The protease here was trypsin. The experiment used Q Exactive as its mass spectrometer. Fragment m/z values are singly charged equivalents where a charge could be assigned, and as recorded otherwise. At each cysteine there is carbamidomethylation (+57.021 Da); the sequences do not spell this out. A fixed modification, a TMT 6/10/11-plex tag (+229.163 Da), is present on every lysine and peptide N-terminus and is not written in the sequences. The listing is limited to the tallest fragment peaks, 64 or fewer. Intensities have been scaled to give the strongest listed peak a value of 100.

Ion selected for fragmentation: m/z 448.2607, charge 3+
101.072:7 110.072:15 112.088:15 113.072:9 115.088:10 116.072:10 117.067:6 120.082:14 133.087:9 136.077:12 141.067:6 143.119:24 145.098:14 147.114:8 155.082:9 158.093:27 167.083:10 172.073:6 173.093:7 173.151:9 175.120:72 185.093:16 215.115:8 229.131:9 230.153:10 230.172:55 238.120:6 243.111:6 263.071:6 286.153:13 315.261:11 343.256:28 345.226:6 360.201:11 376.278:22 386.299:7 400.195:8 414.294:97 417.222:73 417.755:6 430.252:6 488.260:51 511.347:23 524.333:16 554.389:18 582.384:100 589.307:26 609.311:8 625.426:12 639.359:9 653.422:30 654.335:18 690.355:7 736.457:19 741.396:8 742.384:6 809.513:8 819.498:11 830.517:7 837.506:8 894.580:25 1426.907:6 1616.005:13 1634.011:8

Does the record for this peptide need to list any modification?
None.

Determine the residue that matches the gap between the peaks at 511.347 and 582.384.
The gap comes to 71.037. The residue that fits is alanine (A), residue mass 71.037.

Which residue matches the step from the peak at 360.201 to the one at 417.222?
The interval measures 57.021 and matches glycine (G), residue mass 57.021.

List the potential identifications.
LAPAATTAGGGAR [firm, 99%]

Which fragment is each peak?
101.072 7 unassigned
110.072 15 unassigned
112.088 15 imm(R-NH3)
113.072 9 unassigned
115.088 10 unassigned
116.072 10 unassigned
117.067 6 unassigned
120.082 14 unassigned
133.087 9 unassigned
136.077 12 unassigned
141.067 6 unassigned
143.119 24 unassigned
145.098 14 internal-AT-CO
147.114 8 unassigned
155.082 9 internal-AT-H2O
158.093 27 y1-NH3
167.083 10 unassigned
172.073 6 internal-GGG
173.093 7 internal-AT
173.151 9 unassigned
175.120 72 y1
185.093 16 unassigned
215.115 8 unassigned
229.131 9 y2-NH3
230.153 10 unassigned
230.172 55 cleaved tag
238.120 6 unassigned
243.111 6 internal-AGGG
263.071 6 unassigned
286.153 13 y3-NH3
315.261 11 a1
343.256 28 b1
345.226 6 unassigned
360.201 11 y4
376.278 22 unassigned
386.299 7 a2
400.195 8 y5-NH3
414.294 97 b2
417.222 73 y5
417.755 6 unassigned
430.252 6 unassigned
488.260 51 y6
511.347 23 b3
524.333 16 unassigned
554.389 18 a4
582.384 100 b4
589.307 26 y7
609.311 8 unassigned
625.426 12 a5
639.359 9 unassigned
653.422 30 b5
654.335 18 unassigned
690.355 7 y8
736.457 19 b6-H2O
741.396 8 unassigned
742.384 6 unassigned
809.513 8 unassigned
819.498 11 unassigned
830.517 7 unassigned
837.506 8 b7-H2O
894.580 25 unassigned
1426.907 6 unassigned
1616.005 13 unassigned
1634.011 8 unassigned

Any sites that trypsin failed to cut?
None were missed.

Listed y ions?
y1, y4, y5, y6, y7 and y8.

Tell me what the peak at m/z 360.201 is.
You are looking at y4 at m/z 360.201, which corresponds to the last 4 residues (GGAR), charge 1+.

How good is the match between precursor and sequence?
The deviation from the calculated m/z of 448.2595 is +2.6 ppm.